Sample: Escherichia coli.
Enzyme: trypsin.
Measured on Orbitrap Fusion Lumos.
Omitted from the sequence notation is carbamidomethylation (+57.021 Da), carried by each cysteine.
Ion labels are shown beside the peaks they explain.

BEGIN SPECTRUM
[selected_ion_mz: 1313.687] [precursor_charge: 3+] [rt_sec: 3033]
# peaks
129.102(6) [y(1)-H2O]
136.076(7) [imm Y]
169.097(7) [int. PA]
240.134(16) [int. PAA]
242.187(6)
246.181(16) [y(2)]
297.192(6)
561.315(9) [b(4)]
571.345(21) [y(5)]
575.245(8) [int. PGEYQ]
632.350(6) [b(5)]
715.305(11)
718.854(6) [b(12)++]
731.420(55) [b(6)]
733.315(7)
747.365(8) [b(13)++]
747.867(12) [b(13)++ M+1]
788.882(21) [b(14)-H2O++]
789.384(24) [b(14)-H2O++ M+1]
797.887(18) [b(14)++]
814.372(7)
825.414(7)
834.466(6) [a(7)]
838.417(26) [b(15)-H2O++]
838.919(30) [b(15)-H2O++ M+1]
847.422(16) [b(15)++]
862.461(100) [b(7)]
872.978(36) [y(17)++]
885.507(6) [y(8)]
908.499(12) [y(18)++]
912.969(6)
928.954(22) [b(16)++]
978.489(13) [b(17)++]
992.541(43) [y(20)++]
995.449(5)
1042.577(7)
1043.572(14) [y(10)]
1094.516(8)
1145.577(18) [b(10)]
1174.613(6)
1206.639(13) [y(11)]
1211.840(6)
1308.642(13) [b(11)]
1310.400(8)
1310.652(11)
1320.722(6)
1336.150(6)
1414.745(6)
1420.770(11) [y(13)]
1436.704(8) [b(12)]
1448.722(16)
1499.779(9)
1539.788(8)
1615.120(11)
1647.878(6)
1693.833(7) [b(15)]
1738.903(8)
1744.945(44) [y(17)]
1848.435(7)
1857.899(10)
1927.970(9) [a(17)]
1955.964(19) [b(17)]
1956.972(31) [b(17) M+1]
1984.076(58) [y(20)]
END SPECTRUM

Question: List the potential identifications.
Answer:
1. RQYIAVMPGEYQGTVYVPAAPGGITLYGTGEKPIDVK [99%]

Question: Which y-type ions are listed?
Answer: y2, y5, y8, y10, y11, y13, y17, y18 and y20.

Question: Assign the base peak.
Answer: Ion: b(7). m/z: 862.461. Corresponds to the first 7 residues (RQYIAVM), charge 1+.